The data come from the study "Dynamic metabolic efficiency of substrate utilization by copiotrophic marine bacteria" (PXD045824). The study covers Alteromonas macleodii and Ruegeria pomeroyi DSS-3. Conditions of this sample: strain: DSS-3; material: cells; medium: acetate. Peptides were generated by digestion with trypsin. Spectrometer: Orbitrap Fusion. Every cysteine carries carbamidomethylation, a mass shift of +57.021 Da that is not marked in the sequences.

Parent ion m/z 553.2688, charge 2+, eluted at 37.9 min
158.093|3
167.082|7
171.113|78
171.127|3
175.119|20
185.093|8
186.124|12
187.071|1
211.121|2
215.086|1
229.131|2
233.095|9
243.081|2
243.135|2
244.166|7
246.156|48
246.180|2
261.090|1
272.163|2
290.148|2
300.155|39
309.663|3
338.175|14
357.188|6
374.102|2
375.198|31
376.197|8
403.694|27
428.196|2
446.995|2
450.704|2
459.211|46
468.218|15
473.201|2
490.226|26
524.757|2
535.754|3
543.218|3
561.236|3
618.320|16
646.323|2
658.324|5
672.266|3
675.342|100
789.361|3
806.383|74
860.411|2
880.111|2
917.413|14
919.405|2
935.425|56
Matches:
* GIEMGKDEAR 99%
Theoretical neutral mass: 1104.5234 Da; Precursor error: -0.3 ppm; Explained intensity: 90%; Backbone bonds with an ion: 9 of 9; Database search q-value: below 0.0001; Protein match: SMc04008-like domain-containing protein (SPO3602, Q5LMG1); Protein's organism: Ruegeria pomeroyi; Residues whose order the peaks leave open: none
Labelled peaks:
m/z 175.119: y1
m/z 246.156: y2
m/z 375.198: y3
m/z 490.226: y4
m/z 618.320: y5
m/z 309.663: y5 2+
m/z 675.342: y6
m/z 338.175: y6 2+
m/z 806.383: y7
m/z 403.694: y7 2+
m/z 935.425: y8
m/z 468.218: y8 2+
m/z 524.757: y9 2+
m/z 171.113: b2
m/z 300.155: b3
m/z 158.093: y1-NH3
m/z 229.131: y2-NH3
m/z 357.188: y3-H2O
m/z 473.201: y4-NH3
m/z 789.361: y7-NH3
m/z 917.413: y8-H2O
m/z 459.211: y8-H2O 2+
m/z 272.163: a3
m/z 186.124: internal GK
m/z 233.095: internal EM-CO
m/z 243.081: internal EM-H2O
m/z 243.135: internal IE
m/z 261.090: internal EM